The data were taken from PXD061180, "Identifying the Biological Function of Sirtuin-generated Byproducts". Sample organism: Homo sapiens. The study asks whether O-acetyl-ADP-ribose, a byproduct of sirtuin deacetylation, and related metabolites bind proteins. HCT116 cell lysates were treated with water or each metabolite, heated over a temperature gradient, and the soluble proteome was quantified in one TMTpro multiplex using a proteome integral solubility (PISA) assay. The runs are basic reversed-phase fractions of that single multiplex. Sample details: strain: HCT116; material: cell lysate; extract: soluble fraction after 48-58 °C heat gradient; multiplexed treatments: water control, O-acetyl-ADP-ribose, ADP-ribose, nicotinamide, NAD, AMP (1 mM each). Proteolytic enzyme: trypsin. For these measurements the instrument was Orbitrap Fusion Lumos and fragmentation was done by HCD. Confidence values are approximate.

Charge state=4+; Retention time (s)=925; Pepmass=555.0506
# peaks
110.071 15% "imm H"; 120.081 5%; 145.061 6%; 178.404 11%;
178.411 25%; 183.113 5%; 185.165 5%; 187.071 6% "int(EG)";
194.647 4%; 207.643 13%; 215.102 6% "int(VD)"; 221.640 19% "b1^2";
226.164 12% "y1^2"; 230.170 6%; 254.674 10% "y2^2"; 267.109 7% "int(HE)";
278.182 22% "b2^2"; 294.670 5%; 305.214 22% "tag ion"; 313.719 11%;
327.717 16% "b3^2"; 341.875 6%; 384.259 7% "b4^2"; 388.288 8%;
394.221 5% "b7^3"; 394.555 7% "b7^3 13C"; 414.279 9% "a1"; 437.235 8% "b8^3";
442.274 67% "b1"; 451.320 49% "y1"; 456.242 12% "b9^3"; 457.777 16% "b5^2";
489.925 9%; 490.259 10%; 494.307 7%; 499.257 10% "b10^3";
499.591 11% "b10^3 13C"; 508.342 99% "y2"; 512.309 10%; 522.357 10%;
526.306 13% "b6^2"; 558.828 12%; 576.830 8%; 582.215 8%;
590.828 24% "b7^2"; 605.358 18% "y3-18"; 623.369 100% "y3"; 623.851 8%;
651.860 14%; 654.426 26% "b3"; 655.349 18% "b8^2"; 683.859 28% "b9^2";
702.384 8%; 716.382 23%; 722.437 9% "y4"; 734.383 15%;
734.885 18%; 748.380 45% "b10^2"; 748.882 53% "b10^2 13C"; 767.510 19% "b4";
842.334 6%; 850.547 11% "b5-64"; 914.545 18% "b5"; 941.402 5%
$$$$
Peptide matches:
* (+304.21)-HLVIM(+15.99)HEEGEVDGK(+304.21) [99%]
Modifications: a TMTpro tag on the N-terminus, oxidation on M5 and a TMTpro tag on K14 | Elemental formula: C84[13C]14H159N21[15N]4O30S | Calculated mass: 2216.1756 Da | Precursor mass error: -1.1 ppm | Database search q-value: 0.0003 | Protein: Vinculin (VCL, P18206) | Taxon: Homo sapiens | Precursor neutral mass: 2216.173 Da | Cleavage: one end was not made by the enzyme